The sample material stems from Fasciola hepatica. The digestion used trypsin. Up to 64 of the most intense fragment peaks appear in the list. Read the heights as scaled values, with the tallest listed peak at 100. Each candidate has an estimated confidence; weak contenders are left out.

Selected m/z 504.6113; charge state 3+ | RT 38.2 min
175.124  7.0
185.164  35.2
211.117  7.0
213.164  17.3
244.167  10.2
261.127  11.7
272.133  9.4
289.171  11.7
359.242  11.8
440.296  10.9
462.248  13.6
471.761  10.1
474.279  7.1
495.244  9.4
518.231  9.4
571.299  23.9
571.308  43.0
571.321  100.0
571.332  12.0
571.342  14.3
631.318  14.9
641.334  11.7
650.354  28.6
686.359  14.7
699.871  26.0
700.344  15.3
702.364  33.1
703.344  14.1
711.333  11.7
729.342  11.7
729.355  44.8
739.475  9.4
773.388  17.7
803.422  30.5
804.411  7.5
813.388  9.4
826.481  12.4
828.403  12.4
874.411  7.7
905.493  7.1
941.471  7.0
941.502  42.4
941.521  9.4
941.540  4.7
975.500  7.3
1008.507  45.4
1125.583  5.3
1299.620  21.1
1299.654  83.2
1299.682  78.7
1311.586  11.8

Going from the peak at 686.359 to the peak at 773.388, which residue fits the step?
A residue mass of 87.032, that of serine (S), matches the observed gap of 87.029.

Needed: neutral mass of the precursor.
Neutral mass: 1510.812 Da; formula: (m/z − 1.00728) × 3.

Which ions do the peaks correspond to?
{"y5": 571.32, "y12": 1299.65, "b9": 941.50, "a2": 185.16, "y13^2+": 699.87, "y7": 773.39, "y6": 686.36, "b9-H2O^2+": 462.25, "b8": 826.48, "y3": 359.24, "y12-H2O^2+": 641.33, "b4": 440.30, "y8": 874.41}

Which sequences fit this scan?
LVARPTTSDPDLAR (prob. 99%)

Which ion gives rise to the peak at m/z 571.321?
Ion: y5. m/z: 571.321. Corresponds to the last 5 residues (PDLAR), charge 1+.

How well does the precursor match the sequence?
m/z (calc) = 504.6107; error = +1.1 ppm.

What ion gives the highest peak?
The peak at m/z 571.321 is the ion y5, which here means the last 5 residues (PDLAR), charge 1+.